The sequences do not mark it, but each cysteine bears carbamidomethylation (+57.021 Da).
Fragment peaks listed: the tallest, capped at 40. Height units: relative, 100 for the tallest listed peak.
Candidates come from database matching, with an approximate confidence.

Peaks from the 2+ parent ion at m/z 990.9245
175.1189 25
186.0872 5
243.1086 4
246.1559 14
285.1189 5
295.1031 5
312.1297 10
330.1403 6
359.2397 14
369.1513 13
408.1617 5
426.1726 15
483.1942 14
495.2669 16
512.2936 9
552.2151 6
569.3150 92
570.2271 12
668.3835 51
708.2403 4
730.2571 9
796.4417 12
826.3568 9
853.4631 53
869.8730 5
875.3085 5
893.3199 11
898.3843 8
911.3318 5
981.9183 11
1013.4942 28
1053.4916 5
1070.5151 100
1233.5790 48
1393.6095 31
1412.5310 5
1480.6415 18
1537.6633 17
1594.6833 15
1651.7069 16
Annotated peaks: 175.1189 [y1], 186.0872 [b3], 243.1086 [b4], 246.1559 [y2], 312.1297 [b5-18], 330.1403 [b5], 359.2397 [y3], 369.1513 [b6-18], 426.1726 [b7-18], 483.1942 [b8-18], 495.2669 [y4-17], 512.2936 [y4], 569.3150 [y5], 570.2271 [b9-18], 668.3835 [y6], 730.2571 [b10-18], 796.4417 [y7], 826.3568 [y16^2], 853.4631 [y8], 869.8730 [y17^2], 893.3199 [b11-18], 898.3843 [y18^2], 911.3318 [b11], 981.9183 [parent-18^2], 1013.4942 [y9], 1053.4916 [y10-17], 1070.5151 [y10], 1233.5790 [y11], 1393.6095 [y12], 1412.5310 [b16], 1480.6415 [y13], 1537.6633 [y14], 1594.6833 [y15], 1651.7069 [y16]
Likeliest peptide: GGAGSGGGSCYGCGQVGH(+15.99)LAR (0.90)
Mods: oxidation on H18; Mass error: +0.9 ppm; Explained intensity: 96%; From protein: Zinc knuckle domain protein (A0A0F7SHP6); Location: 132-152

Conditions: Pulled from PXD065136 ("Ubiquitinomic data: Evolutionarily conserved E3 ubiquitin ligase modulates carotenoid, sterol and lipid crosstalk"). In terms of species, the sample is from Phaffia rhodozyma. Recorded for this sample: strain: CBS 6938; material: cells; time: 12 h culture; extract: K-ε-GG ubiquitin remnant peptide enrichment. Proteins were cut into peptides with trypsin. How were the spectra acquired? On Q Exactive HF-X, using HCD.